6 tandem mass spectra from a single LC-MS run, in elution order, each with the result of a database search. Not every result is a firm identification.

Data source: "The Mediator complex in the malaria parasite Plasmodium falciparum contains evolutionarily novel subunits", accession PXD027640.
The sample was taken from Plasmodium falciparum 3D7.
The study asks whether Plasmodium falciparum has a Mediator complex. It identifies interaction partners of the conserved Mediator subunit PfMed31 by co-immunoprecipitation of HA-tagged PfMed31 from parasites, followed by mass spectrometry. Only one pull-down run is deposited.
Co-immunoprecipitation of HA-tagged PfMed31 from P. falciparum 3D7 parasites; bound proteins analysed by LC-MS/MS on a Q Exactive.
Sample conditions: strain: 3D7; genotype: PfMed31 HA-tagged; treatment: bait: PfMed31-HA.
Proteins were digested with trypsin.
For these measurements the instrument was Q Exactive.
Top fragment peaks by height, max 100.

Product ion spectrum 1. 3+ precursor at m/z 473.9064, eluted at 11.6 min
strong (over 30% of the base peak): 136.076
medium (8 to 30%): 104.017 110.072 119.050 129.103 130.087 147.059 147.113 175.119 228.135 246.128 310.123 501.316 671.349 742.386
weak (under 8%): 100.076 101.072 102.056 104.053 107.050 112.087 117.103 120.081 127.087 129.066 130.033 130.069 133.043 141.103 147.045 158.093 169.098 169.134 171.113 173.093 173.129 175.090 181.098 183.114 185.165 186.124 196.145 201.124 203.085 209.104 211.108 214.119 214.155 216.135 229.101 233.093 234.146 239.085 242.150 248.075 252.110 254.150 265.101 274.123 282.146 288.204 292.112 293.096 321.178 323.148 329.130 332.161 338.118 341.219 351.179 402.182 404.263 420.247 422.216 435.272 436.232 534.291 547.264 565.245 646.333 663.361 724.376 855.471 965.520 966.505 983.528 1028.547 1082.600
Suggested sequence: YC(pam)VQIAHNVSSK
Probability correct: 75%
Other possibilities: none of these, probability 25%
Peak identities: immonium Q at 101.072; immonium H at 110.072; y1-H2O at 129.103; y1-NH3 at 130.087; immonium Y at 136.076; y1 at 147.113; internal-NV-CO at 186.124; internal-AH at 209.104; internal-NV at 214.119; internal-QI-CO at 214.155; y2-H2O at 216.135; internal-VQ at 228.135; y2 at 234.146; internal-QI at 242.150; internal-C(pam)V-CO at 246.128; internal-HN at 252.110; internal-C(pam)V at 274.123; a2 at 310.123; y3 at 321.178; internal-AHN at 323.148; b2 at 338.118; internal-VQI at 341.219; internal-HNV at 351.179; internal-C(pam)VQ at 402.182; y4 at 420.247; internal-AHNV at 422.216; internal-IAHN at 436.232; y5 at 534.291; b4 at 565.245; y6 at 671.349; y7-H2O at 724.376; y7 at 742.386; y8 at 855.471; y9-H2O at 965.520; y9-NH3 at 966.505; y9 at 983.528; y10 at 1082.600

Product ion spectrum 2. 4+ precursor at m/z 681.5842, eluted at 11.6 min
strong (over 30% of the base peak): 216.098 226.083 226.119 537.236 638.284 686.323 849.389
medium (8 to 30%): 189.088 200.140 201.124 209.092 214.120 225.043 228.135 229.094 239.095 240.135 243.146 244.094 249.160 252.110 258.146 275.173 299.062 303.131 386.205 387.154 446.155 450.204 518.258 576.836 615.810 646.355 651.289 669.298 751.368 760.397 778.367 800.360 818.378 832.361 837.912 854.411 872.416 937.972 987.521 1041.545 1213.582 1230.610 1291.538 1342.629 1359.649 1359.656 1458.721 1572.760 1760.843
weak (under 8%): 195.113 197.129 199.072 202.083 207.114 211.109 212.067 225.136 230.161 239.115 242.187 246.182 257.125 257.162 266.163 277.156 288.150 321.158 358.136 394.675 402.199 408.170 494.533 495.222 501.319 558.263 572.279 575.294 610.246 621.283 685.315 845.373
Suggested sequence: NKNNSQYISTNVENENLNKNEQK at M+1
Probability correct: 95%
Intensity explained: 41%
Taxon: Plasmodium falciparum
Peak identities: b2-H2O at 225.136; b2-NH3 at 226.119; b2 at 243.146; y2-H2O at 257.162; y2-NH3 at 258.146; y2 at 275.173; internal-STN at 303.131; internal-NEN at 358.136; y3-H2O at 386.205; internal-STNV at 402.199; y4 at 518.258; b5 at 558.263; y10^2+ at 615.810; y5 at 646.355; b6-NH3 at 669.298; b6 at 686.323; y19^3+ at 751.368; y6 at 760.397; y13-NH3^2+ at 778.367; b7-NH3 at 832.361; b7 at 849.389; y15-NH3^2+ at 872.416; y8 at 987.521; y10-NH3 at 1213.582; y10 at 1230.610; y11-NH3 at 1342.629; y11 at 1359.649; y12 at 1458.721; y13 at 1572.760; y15 at 1760.843

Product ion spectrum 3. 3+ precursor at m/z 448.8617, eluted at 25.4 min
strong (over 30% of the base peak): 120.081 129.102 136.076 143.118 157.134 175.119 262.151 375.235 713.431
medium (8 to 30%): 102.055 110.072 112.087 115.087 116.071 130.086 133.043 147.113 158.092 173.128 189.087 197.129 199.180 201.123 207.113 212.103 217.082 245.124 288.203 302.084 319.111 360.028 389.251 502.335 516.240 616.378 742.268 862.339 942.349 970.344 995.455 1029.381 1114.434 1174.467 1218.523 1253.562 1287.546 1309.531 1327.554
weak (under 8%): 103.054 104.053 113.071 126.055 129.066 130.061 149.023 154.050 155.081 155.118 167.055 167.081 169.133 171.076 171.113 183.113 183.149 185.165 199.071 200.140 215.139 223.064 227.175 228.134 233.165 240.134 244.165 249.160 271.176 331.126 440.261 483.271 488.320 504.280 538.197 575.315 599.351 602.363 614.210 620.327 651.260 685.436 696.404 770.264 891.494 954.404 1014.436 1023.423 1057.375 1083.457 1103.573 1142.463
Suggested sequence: no confident match

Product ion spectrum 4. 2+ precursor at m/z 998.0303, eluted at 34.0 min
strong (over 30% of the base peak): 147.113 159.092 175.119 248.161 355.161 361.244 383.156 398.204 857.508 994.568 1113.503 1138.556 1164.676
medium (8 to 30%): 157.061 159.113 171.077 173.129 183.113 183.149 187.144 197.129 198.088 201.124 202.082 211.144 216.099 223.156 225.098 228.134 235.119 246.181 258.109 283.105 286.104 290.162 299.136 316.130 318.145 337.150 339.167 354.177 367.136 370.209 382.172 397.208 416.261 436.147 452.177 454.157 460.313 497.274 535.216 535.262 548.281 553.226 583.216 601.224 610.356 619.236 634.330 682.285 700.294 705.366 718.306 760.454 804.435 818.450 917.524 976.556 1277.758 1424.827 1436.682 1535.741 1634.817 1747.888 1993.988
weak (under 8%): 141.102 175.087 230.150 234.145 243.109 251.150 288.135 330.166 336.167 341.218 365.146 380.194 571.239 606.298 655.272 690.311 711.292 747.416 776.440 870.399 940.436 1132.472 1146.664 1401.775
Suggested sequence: VN(-nh3)GESTFIGIHPSNVVLTK
Probability correct: 70%
Other possibilities: none of these, probability 30%
Peak identities: y1 at 147.113; y2-H2O at 230.150; y2 at 248.161; internal-PSN at 299.136; a4 at 355.161; y3 at 361.244; b4-H2O at 365.146; b4 at 383.156; internal-PSNV at 398.204; b5-H2O at 452.177; y4 at 460.313; internal-PSNVV at 497.274; b6-H2O at 553.226; b6 at 571.239; internal-PSNVVL at 610.356; a7 at 690.311; b7-H2O at 700.294; b7 at 718.306; y7 at 760.454; y8 at 857.508; b9-H2O at 870.399; y9-H2O at 976.556; y9 at 994.568; b11 at 1138.556; y11-H2O at 1146.664; y11 at 1164.676; y12 at 1277.758; y13 at 1424.827; b14 at 1436.682; b15 at 1535.741; b16 at 1634.817; b17 at 1747.888

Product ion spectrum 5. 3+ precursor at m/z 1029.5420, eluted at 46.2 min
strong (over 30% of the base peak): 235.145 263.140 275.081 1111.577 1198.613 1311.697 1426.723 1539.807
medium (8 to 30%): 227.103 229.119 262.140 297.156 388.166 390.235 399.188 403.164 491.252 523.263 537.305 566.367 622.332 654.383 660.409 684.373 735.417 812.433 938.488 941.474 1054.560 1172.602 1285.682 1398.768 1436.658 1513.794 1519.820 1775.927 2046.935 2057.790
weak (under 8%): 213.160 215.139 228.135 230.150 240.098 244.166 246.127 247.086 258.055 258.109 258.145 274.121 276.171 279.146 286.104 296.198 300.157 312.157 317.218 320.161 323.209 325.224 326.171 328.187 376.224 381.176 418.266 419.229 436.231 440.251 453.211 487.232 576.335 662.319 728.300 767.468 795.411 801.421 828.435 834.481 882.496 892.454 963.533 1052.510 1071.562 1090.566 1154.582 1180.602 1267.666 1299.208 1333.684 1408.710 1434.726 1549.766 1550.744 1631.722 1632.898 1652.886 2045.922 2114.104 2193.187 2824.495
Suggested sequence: YVLDC(cam)TK(me)PVKDTILDISGLEQFFKDK
Probability correct: 75%
Other possibilities: YVLD(me)C(cam)TKPVKDTILDISGLEQFFKDK, probability 10%; none of these, probability 15%
Taxon: Plasmodium falciparum
Peak identities (top candidate): internal-VL at 213.160; internal-TI at 215.139; internal-LD at 229.119; a2 at 235.145; internal-EQ-H2O at 240.098; internal-TK(me) at 244.166; internal-EQ at 258.109; internal-ISG at 258.145; y2 at 262.140; b2 at 263.140; internal-FK at 276.171; internal-GLE at 300.157; internal-PVK at 325.224; internal-VLD at 328.187; b3 at 376.224; y3 at 390.235; internal-PVKD at 440.251; b4 at 491.252; y4 at 537.305; internal-PVKDTI at 654.383; y5 at 684.373; y6-NH3 at 795.411; y6 at 812.433; y7 at 941.474; y8 at 1054.560; b9 at 1090.566; y9 at 1111.577; y10-H2O at 1180.602; y10 at 1198.613; y11 at 1311.697; b11 at 1333.684; y12-H2O at 1408.710; y12 at 1426.723; b12 at 1434.726; y13 at 1539.807; y14 at 1652.886; b15 at 1775.927; y19 at 2193.187; y24 at 2824.495

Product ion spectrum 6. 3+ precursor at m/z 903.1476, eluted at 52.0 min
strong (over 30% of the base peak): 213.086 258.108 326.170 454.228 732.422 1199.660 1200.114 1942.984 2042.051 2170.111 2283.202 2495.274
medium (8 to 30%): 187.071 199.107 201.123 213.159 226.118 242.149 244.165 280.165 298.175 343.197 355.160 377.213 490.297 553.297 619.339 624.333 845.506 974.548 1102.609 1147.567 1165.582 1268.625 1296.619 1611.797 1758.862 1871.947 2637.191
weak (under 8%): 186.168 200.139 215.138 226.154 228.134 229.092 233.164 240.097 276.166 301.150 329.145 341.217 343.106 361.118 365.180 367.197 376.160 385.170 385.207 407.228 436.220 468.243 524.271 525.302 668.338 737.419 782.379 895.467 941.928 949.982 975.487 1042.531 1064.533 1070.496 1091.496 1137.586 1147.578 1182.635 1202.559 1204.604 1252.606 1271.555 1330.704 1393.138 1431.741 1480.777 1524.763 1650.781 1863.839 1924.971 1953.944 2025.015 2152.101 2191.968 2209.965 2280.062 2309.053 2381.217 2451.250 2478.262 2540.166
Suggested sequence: not identified